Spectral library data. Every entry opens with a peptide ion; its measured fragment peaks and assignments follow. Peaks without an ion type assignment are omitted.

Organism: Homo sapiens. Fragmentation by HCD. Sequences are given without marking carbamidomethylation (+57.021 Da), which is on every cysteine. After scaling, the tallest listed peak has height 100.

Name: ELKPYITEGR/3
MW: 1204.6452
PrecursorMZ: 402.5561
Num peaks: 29
136.076 19 imm. Y
158.092 5 y1-NH3
175.119 12 y1
203.102 4 internal TE-CO
215.114 5 y2-NH3
215.139 6 a2
231.098 3 internal TE
231.619 6 y4^2
232.140 41 y2
233.128 4 internal PY-CO
261.123 8 internal PY
343.171 4 y3-H2O
353.219 6 b3-H2O
361.183 34 y3
374.207 3 internal PYI
389.218 8 internal KPY
444.219 4 y4-H2O
445.206 3 y4-NH3
450.271 12 b4-H2O
462.230 100 y4
482.265 3 y8^2
502.302 3 internal LKPY
530.298 3 y9-NH3^2
557.304 3 y5-H2O
575.313 9 y5
613.334 64 b5-H2O
631.343 10 b5
726.419 9 b6-H2O
835.429 3 y7
Certainty: 99%

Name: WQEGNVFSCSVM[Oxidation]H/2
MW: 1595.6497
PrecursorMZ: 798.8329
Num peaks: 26
110.071 21 imm. H
120.080 20 imm. F
156.076 20 y1
159.091 100 imm. W
187.107 4 internal SV
239.113 5 y2-CH4SO
287.148 7 a2
298.118 48 b2-NH3
303.111 23 y2
315.145 35 b2
427.157 5 b3-NH3
444.185 6 b3
489.211 7 y4
585.246 5 y5-CH4SO
598.221 5 b5-NH3
672.274 6 y6-CH4SO
697.287 7 b6-NH3
714.317 6 b6
736.275 19 y6
819.339 18 y7-CH4SO
883.343 35 y7
982.403 12 y8
1153.484 22 y10
1218.520 18 y11-CH4SO
1282.508 18 y11
1393.553 13 y12-NH3
Certainty: 99%

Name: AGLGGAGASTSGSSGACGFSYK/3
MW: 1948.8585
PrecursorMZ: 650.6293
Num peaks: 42
136.076 9 imm. Y
143.118 8 internal GL-CO
145.061 17 internal SG
147.113 25 y1
171.113 8 internal GL
186.089 15 internal GGA
198.088 9 internal GAS-H2O
216.098 8 internal GAS
242.149 20 b3
243.110 9 internal GGAG
271.177 8 a4
299.172 21 b4
310.177 21 y2
381.169 24 y6^2
397.209 48 y3
399.236 14 a6
427.232 16 b6
466.239 10 b7-H2O
488.714 8 y9^2
527.293 8 a8
537.278 26 b8-H2O
544.280 14 y4
555.293 18 b8
601.299 70 y5
624.313 9 b9-H2O
642.322 9 b9
725.366 8 b10-H2O
744.311 8 y6-NH3
761.330 100 y6
812.395 8 b11-H2O
832.365 40 y7
869.412 8 b12-H2O
887.416 7 b12
889.389 96 y8
956.448 15 b13-H2O
958.417 4 y9-H2O
976.421 48 y9
1063.461 13 y10
1102.465 10 y11-H2O
1120.476 20 y11
1189.507 11 y12-H2O
1207.503 11 y12
Certainty: 99%